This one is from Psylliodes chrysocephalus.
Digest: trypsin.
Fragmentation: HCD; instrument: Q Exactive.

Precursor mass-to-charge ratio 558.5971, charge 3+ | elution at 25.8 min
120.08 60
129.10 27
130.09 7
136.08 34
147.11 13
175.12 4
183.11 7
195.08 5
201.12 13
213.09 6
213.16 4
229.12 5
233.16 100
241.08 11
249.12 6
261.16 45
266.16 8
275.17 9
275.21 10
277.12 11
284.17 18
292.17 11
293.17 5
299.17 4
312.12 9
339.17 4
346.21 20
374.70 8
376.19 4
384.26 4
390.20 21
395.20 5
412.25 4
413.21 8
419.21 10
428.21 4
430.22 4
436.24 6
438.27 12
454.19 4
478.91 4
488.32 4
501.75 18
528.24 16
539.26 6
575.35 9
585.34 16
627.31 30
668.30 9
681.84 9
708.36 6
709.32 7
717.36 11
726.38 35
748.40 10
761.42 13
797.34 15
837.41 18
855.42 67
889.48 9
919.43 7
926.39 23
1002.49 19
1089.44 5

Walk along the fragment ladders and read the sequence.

Taking the precursor at m/z 558.5971 with its charge of 3+, we get a neutral mass of 1672.769 Da.

y-ion ladder, read starting at the C-terminus, from H2O plus a proton (19.018):
y1 147.11: +128.09 = K
y2 275.21: +128.10 = K
y3 438.27: +163.06 = Y
y4 585.34: +147.07 = F
y5 748.40: +163.06 = Y
The gap from the last y ion to the whole peptide (MH+) is 925.38, which corresponds to an unassigned stretch

Reading the b ions from the N-terminus, with a proton (1.007) as the start:
b? 241.08: +240.07 = an unassigned stretch
b? 312.12: +71.04 = A
b? 539.26: +227.14 = a gap (could be A + R, or L/I + N, or Q + V, in either order)
b? 668.30: +129.04 = E
b? 797.34: +129.04 = E
b? 926.39: +129.05 = E
b? 1089.44: +163.05 = Y

Sequence with mass gaps: [240.07]A[227.14]EEEYFYKK.

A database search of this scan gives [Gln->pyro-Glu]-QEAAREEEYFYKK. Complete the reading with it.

[Gln->pyro-Glu]-QE weighs 240.075, for the gap of 240.07.
AR weighs 227.138, for the gap of 227.14.
Total: 1672.773 Da calculated, 1672.769 Da from the precursor.

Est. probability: 99%
Ions assigned:
120.08,imm F
136.08,imm Y
129.10,y1-18
926.39,b8
585.34,y4
797.34,b7
147.11,y1
438.27,y3
717.36,y11(2+)
241.08,b2
275.21,y2
748.40,y5
668.30,b6
312.12,b3
681.84,y10(2+)
374.70,y5(2+)
130.09,y1-17
539.26,b5
213.09,a2
708.36,y11-18(2+)
293.17,y4(2+)
1089.44,b9
430.22,y6-18(2+)